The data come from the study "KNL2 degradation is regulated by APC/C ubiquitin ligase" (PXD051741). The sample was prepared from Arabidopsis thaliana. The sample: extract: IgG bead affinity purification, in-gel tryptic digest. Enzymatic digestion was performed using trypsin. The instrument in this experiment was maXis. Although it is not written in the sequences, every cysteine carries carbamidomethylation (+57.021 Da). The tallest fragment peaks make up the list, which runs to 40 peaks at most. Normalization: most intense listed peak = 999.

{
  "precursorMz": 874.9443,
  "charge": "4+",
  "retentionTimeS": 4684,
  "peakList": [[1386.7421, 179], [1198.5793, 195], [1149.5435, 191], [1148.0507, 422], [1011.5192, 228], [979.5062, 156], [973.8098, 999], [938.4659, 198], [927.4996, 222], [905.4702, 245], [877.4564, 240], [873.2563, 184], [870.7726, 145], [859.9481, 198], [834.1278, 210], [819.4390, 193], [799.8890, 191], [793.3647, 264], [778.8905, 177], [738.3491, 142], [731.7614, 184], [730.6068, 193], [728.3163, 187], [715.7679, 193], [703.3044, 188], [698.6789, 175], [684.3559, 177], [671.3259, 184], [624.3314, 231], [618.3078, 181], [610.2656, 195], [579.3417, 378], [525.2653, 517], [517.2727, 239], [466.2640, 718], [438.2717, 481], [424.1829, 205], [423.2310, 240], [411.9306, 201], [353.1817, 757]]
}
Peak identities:
- 353.1817: b4
- 438.2717: a5
- 466.2640: b5
- 525.2653: PENAL internal
- 579.3417: b6
- 624.3314: PENALV internal
- 728.3163: y6
- 1148.0507: y21++
Call: [Gln->pyro-Glu]-QAIGLLPENALVGFVSFGTQAHVHELGFSEMSK, probability 60%
Measured neutral mass: 3495.748 Da